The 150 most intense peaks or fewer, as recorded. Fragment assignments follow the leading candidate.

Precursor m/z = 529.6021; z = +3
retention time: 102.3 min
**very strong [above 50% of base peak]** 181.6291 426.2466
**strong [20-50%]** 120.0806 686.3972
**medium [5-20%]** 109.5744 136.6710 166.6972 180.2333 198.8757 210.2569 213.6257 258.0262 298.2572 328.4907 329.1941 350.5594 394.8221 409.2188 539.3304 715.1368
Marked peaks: 426.25 = y4; 686.40 = y6; 120.08 = F immonium; 539.33 = y5; 329.19 = y3; 213.63 = y4(2+); 409.22 = y4-NH3
Best hit: NSGWEDVIFIPPGR
Assignment confidence: probable, 90%
Chemical formula: C73H107N19O21
Mass error: -2.8 ppm
Matched intensity: 53%
Observed mass: 1585.784 Da
Order not shown by the fragments: N1-I8, P12-R14

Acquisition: The sample analysed here came from Arabidopsis thaliana. Conditions of this sample: genotype: DCS2 overexpression (YFP tag); treatment: immunoprecipitation bait DCS2 (YFP tag). The proteins underwent trypsin digestion. For these measurements the instrument was Orbitrap Fusion and fragmentation was done by HCD.